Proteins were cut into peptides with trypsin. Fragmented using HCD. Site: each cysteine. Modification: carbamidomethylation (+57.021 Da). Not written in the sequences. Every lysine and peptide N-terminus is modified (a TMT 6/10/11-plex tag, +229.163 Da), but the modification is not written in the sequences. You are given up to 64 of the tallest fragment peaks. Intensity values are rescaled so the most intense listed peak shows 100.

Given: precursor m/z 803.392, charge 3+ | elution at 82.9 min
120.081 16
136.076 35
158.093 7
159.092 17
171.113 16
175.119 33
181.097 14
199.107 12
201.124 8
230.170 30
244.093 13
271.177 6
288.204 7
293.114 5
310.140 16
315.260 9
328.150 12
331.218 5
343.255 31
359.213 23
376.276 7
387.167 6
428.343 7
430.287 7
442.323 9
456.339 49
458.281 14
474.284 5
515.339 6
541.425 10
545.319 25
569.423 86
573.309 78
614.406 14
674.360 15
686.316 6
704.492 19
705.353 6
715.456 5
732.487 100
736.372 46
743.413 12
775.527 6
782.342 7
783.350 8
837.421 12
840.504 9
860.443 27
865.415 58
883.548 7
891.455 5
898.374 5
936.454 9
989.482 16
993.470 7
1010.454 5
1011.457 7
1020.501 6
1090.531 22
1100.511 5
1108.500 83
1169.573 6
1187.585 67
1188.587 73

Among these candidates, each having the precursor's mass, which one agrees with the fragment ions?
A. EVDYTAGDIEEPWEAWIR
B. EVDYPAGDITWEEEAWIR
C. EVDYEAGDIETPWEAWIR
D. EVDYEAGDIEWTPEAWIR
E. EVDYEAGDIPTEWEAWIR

Chosen: E (EVDYEAGDIPTEWEAWIR). Matching the b and y ions to the spectrum gives 11 for A, 9 for B, 15 for C, 14 for D and 17 for E.

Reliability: very strong, 99%
Peaks accounted for: b8 (1108.500) | b3 (573.309) | y9 13C (1188.587) | y9 (1187.585) | b5 (865.415) | b4 (736.372) | imm. Y (136.076) | y1 (175.119) | tag ion (230.170) | y6 (860.443) | y4 (545.319) | b1 (359.213) | y8 (1090.531) | imm. W (159.092) | y7 (989.482) | int(PTE-H2O) (310.140) | int(PT-CO) (171.113) | y5 (674.360) | int(PT-H2O) (181.097) | b2 (458.281) | int(AGD) (244.093) | int(PTE) (328.150) | a5 (837.421) | int(PT) (199.107) | b6 (936.454) | y2 (288.204) | y1-NH3 (158.093) | b7 (993.470) | a2 (430.287) | y9-H2O (1169.573) | int(WEA) (387.167) | y2-NH3 (271.177) | y3 (474.284) | a1 (331.218) | int(YE) (293.114)